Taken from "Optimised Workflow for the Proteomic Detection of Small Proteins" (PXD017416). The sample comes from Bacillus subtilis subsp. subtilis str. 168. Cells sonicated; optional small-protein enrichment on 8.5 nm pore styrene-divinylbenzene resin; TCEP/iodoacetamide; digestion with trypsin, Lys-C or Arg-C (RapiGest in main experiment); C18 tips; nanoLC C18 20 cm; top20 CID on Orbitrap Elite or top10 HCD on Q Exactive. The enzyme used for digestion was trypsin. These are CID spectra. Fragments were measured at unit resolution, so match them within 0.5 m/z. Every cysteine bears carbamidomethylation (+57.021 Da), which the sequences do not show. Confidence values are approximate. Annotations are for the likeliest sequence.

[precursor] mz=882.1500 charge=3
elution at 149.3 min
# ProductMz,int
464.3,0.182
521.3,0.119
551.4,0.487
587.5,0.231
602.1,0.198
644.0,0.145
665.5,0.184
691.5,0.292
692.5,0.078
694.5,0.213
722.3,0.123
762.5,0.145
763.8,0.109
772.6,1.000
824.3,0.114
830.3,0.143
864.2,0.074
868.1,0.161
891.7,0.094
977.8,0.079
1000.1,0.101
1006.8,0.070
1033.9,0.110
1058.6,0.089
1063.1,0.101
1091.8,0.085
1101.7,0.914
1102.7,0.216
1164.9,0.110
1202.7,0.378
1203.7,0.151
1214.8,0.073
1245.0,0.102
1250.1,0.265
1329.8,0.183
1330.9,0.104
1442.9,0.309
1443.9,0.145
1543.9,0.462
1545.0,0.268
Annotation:
- y4, 464.3
- y5, 521.3
- y7, 691.5
- y8, 762.5
- y9, 891.7
- y11, 1101.7
- y11++, 551.4
- y12, 1202.7
- y12++, 602.1
- y23++, 1245.0
- y23+++, 830.3
- b5, 587.5
- b9, 1058.6
- b10, 1214.8
- b11, 1329.8
- b11++, 665.5
- b12, 1442.9
- b12++, 722.3
- b13, 1543.9
- b13++, 772.6
- b17++, 977.8
- b21++, 1164.9
- b23++, 1250.1
- y7 iso1, 692.5
- y11 iso1, 1102.7
- y12 iso1, 1203.7
- b11 iso1, 1330.9
- b12 iso1, 1443.9
- b13 iso1, 1545.0
Best candidate: [Carbamyl]-LPLYGQELTRDITPIEAGIGFAVK, probable, 85%
Modifications: carbamylation on the N-terminus; Molecular formula: C121H194N30O36; Intensity explained: 85%; Backbone bonds with an ion: 14 of 23; Source protein: Aminomethyltransferase (gcvT, P54378); Protein positions: 237-260; Neutral mass: 2643.428 Da